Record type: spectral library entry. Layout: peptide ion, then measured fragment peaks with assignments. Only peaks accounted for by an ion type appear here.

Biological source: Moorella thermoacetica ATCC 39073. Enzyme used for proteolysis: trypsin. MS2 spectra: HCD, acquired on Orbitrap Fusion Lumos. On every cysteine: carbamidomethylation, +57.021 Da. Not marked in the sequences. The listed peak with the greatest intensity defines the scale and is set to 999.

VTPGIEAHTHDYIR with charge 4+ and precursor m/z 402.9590
136.076 161 Y immonium
143.118 237 internal GI-CO
155.082 138 internal PG
158.093 94 y_1-NH3
171.113 85 internal GI
173.129 343 a_2
175.119 999 y_1
201.124 207 b_2
288.204 102 y_2
300.155 57 internal GIE
352.179 68 y_5 2+
451.268 219 y_3
462.229 155 y_7-H2O 2+
470.238 56 y_12 3+
471.234 111 y_7 2+
497.748 75 y_8-H2O 2+
506.753 88 y_8 2+
562.269 149 y_9-H2O 2+
566.294 190 y_4
571.274 120 y_9 2+
647.323 130 y_11-H2O 2+
656.328 225 y_11 2+
703.353 235 y_5
804.402 258 y_6
941.461 101 y_7
1012.497 62 y_8
Probability: 0.99

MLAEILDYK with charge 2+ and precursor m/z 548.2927
129.103 77 y_1-H2O
130.087 30 y_1-NH3
136.076 88 Y immonium
147.113 75 y_1
157.133 27 internal LA-CO
173.093 27 internal AE-CO
185.129 35 internal LA
201.087 82 internal AE
217.137 999 a_2
245.132 236 b_2
292.165 26 y_2-H2O
310.177 294 y_2
314.171 150 internal LAE
316.169 66 b_3
342.203 56 internal ILD
425.203 154 y_3
427.256 48 internal LAEI
445.210 33 b_4
538.288 155 y_4
651.373 163 y_5
762.406 37 y_6-H2O
780.416 182 y_6
851.452 870 y_7
964.537 228 y_8
Probability: 0.99

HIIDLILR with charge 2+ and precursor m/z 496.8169
110.072 682 H immonium
175.119 490 y_1
223.156 612 a_2
251.150 430 b_2
479.262 145 b_4
514.372 299 y_4
629.398 154 y_5
742.484 999 y_6
855.568 444 y_7
Probability: 0.99

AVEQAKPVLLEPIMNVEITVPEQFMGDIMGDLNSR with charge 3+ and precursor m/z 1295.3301
183.150 120 internal PI-CO
197.129 60 internal PV
211.144 125 internal PI
214.119 53 internal NV
227.103 69 internal EP
246.091 78 internal MN
262.151 76 y_2
310.214 71 internal PVL
342.184 48 internal PIM
345.159 57 internal MNV
355.161 117 internal PEQ
376.195 59 y_3
428.217 63 b_4
456.228 200 internal PIMN
489.279 294 y_4
499.252 173 b_5
502.232 76 y_9-NH3 2+
552.337 76 internal PVLLE
555.296 125 internal PIMNV
589.842 69 b_11 2+
638.371 97 b_12 2+
661.328 167 y_6
684.338 141 internal PIMNVE
694.912 64 b_13 2+
792.369 158 y_7
817.448 49 b_15 2+
823.470 79 b_8
855.380 49 y_15 2+
866.988 157 b_16 2+
905.450 308 y_8
936.553 119 b_9
1077.500 231 y_10
1178.679 520 b_11
1208.542 146 y_11
1355.606 118 y_12
1388.812 130 b_13
1519.845 56 b_14
1692.736 58 y_15-NH3
1709.765 999 y_15
1808.848 58 y_16
1909.897 79 y_17
Probability: 0.99